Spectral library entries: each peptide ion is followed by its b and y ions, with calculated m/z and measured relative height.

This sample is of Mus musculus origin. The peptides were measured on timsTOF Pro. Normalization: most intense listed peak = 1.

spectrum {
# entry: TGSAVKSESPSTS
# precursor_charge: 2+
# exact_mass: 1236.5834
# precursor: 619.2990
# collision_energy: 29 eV
317.15,0.260 "b4"
391.18,1.000 "y4"
416.21,0.327 "b5"
478.21,0.332 "y5"
544.31,0.245 "b6"
607.26,0.168 "y6"
631.34,0.183 "b7"
694.29,0.303 "y7"
760.38,0.231 "b8"
822.38,0.279 "y8"
847.42,0.447 "b9"
921.45,0.135 "y9"
944.47,0.159 "b10"
992.49,0.130 "y10"
1031.50,0.279 "b11"
1079.52,0.115 "y11"
}

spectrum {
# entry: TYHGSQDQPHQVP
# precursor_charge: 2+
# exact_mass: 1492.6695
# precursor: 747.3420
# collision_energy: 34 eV
402.18,1.000 "b3"
480.26,0.540 "y4"
577.31,0.619 "y5"
674.29,0.658 "b6"
789.32,0.671 "b7"
917.37,0.540 "b8"
1014.43,0.329 "b9"
}

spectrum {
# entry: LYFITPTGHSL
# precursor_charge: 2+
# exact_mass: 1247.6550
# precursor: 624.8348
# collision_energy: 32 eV
413.21,0.768 "y4"
424.22,0.625 "b3"
514.26,1.000 "y5"
537.31,0.348 "b4"
611.31,0.652 "y6"
638.35,0.179 "b5"
712.36,0.679 "y7"
825.45,0.759 "y8"
972.51,0.706 "y9"
}

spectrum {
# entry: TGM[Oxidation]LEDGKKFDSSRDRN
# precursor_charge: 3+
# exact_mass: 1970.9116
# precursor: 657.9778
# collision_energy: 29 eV
306.11,0.375 "b3"
367.68,0.536 "y6 2+"
419.20,0.804 "b4"
548.24,0.250 "b5"
655.33,0.946 "y11 2+"
663.27,0.482 "b6"
663.31,0.179 "b12 2+"
712.85,1.000 "y12 2+"
734.35,0.402 "y6"
777.37,0.473 "y13 2+"
833.91,0.473 "y14 2+"
976.48,0.232 "b9"
}

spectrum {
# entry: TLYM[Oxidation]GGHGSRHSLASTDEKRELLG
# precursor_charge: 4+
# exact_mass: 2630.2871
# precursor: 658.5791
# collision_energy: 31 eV
378.20,0.427 "b3"
422.75,0.460 "y7 2+"
574.30,0.400 "y10 2+"
607.28,0.547 "b11 2+"
639.28,0.513 "b6"
715.45,0.420 "y6"
778.41,0.327 "y14 2+"
786.37,0.140 "b15 2+"
844.49,0.167 "y7"
894.41,1.000 "b17 2+"
899.97,0.360 "y16 2+"
959.52,0.267 "y8"
}

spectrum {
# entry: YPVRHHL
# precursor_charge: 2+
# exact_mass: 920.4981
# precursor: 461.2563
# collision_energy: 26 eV
360.19,0.268 "b3"
406.22,0.503 "y3"
516.29,0.458 "b4"
562.32,0.465 "y4"
653.35,0.675 "b5"
661.39,0.554 "y5"
758.44,1.000 "y6"
790.41,0.325 "b6"
}

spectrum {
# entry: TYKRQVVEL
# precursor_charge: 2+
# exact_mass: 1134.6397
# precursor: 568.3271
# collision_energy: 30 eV
549.31,0.607 "b4"
587.34,0.924 "y5"
677.37,1.000 "b5"
743.44,0.557 "y6"
776.44,0.494 "b6"
871.54,0.620 "y7"
875.51,0.595 "b7"
1004.55,0.595 "b8"
}